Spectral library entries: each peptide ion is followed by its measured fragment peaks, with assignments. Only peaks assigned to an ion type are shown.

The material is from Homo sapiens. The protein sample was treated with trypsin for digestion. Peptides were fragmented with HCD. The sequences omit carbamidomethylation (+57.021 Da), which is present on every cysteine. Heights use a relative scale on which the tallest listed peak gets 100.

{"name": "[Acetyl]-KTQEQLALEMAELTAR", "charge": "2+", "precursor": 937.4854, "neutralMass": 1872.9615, "ms2": [[143.117, 27, "a1"], [171.112, 24, "b1"], [175.119, 18, "y1"], [272.160, 12, "b2"], [386.167, 12, "internal QEQ"], [400.222, 16, "b3"], [460.288, 16, "y4"], [529.265, 12, "b4"], [657.327, 14, "b5"], [770.417, 18, "b6"], [841.449, 18, "b7"], [920.449, 70, "y8"], [928.973, 100, "parent-NH3++"], [1015.529, 14, "y9-H2O"], [1033.534, 58, "y9"], [1104.574, 92, "y10"], [1217.656, 55, "y11"], [1345.706, 56, "y12"], [1474.738, 49, "y13"]]}
Probability: 0.99

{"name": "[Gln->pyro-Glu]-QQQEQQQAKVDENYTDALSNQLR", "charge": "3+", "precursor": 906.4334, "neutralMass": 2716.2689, "ms2": [[136.076, 27, "immonium Y"], [175.119, 21, "y1"], [240.098, 23, "b2"], [245.076, 8, "internal DE"], [257.124, 9, "internal QQ"], [258.108, 23, "internal QE"], [288.118, 9, "internal TDA"], [288.202, 9, "y2"], [351.130, 9, "b3-NH3"], [359.120, 10, "internal DEN"], [368.156, 59, "b3"], [386.165, 9, "internal QQE"], [416.259, 9, "y3"], [480.172, 8, "b4-NH3"], [497.198, 41, "b4"], [514.224, 4, "internal QQEQ"], [530.303, 28, "y4"], [617.335, 100, "y5"], [625.258, 21, "b5"], [730.421, 55, "y6"], [736.299, 8, "b6-NH3"], [753.315, 23, "b6"], [801.456, 52, "y7"], [842.368, 4, "b14-NH3++"], [850.877, 28, "b14++"], [851.379, 34, "b14++ 13C"], [874.924, 4, "y15-NH3++"], [881.369, 16, "b7"], [883.426, 8, "y15++"], [892.887, 4, "b15-NH3++"], [916.481, 71, "y8"], [918.955, 4, "y16++"], [935.396, 8, "b8-NH3"], [952.410, 51, "b8"], [974.475, 12, "y17-NH3++"], [1000.509, 9, "y9-NH3"], [1017.531, 92, "y9"], [1038.509, 14, "y18-NH3++"], [1179.580, 23, "b10"], [1180.588, 30, "y10"], [1294.613, 25, "b11"], [1423.652, 11, "b12"], [1537.703, 14, "b13"], [1538.687, 13, "y13"]]}
Probability: 0.99

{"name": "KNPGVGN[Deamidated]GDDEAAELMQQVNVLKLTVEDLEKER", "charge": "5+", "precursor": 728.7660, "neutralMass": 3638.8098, "ms2": [[102.055, 9, "immonium E"], [104.053, 5, "immonium M"], [201.087, 14, "internal EA"], [215.139, 6, "internal LT"], [243.135, 6, "internal EL"], [243.146, 14, "b2"], [245.077, 5, "internal DE"], [260.106, 10, "internal MQ"], [314.171, 11, "internal AEL"], [478.212, 9, "b10++"], [479.264, 6, "b5-NH3"], [496.288, 19, "b5"], [542.730, 24, "b11++"], [553.313, 8, "b6"], [569.741, 6, "b12-NH3++"], [578.250, 28, "b12++"], [595.678, 10, "y15+++"], [613.770, 20, "b13++"], [638.362, 13, "y16+++"], [638.695, 18, "y16+++ 13C"], [678.289, 32, "b14++"], [680.383, 5, "y11++"], [681.048, 38, "y17+++"], [724.728, 100, "y18+++"], [734.833, 19, "b15++"], [762.423, 61, "y19+++"], [805.437, 50, "y20+++"], [829.117, 51, "y21+++"], [840.389, 7, "b9"], [843.476, 17, "y14++"], [843.978, 19, "y14++ 13C"], [852.794, 25, "y22+++"], [893.011, 17, "y15++"], [893.511, 25, "y15++ 13C"], [895.810, 9, "y23+++"], [918.454, 9, "y7"], [955.414, 13, "b10"], [957.039, 25, "y16++"], [1021.069, 20, "y17++"], [1084.455, 21, "b11"], [1086.589, 10, "y18++"], [1155.487, 13, "b12"], [1226.534, 7, "b13"], [1355.570, 5, "b14"]]}
Probability: 0.99